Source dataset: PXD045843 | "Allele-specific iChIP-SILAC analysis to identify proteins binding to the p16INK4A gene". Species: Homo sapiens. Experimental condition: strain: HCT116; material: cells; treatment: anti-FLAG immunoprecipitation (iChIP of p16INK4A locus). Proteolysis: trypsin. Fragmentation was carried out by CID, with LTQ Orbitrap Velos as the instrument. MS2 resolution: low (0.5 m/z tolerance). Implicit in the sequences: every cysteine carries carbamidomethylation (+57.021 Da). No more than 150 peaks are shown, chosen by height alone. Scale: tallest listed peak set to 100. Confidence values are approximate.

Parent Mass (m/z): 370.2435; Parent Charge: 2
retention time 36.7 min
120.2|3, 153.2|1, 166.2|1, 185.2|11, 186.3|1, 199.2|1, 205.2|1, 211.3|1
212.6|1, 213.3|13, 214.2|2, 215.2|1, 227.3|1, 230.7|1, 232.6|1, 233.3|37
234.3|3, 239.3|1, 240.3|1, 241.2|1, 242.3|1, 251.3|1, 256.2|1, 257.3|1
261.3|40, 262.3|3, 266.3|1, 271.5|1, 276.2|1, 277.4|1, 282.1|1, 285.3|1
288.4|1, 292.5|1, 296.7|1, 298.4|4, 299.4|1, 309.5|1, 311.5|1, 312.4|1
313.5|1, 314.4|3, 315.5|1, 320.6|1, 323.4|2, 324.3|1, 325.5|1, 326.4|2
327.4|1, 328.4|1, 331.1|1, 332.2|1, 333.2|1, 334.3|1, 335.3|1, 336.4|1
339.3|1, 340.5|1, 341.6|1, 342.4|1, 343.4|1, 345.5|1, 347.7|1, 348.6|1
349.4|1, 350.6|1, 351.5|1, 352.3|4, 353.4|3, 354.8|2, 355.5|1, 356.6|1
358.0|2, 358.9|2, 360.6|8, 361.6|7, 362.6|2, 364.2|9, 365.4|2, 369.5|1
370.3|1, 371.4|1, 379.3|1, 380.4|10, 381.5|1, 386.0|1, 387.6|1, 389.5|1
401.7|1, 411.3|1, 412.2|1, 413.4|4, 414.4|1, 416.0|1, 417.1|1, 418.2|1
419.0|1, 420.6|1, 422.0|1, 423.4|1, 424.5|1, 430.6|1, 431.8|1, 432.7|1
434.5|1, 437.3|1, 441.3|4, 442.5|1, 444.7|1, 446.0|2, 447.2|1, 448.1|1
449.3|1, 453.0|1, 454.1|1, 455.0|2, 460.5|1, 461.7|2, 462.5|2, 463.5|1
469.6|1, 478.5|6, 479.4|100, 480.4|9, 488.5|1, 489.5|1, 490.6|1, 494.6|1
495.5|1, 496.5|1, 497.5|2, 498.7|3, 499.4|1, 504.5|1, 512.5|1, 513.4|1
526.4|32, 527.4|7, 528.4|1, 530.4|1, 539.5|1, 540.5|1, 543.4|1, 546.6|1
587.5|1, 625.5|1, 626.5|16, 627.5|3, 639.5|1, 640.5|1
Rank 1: LFVIGGK(+6)
Conf.: 0.80
Runners-up: something unlisted 0.20
Observed mass: 738.472 Da
Assignments: 120.2 -> Imm-F, 233.3 -> a2, 261.3 -> b2, 380.4 -> y4, 381.5 -> y4 isotope, 479.4 -> y5, 480.4 -> y5 isotope, 626.5 -> y6, 627.5 -> y6 isotope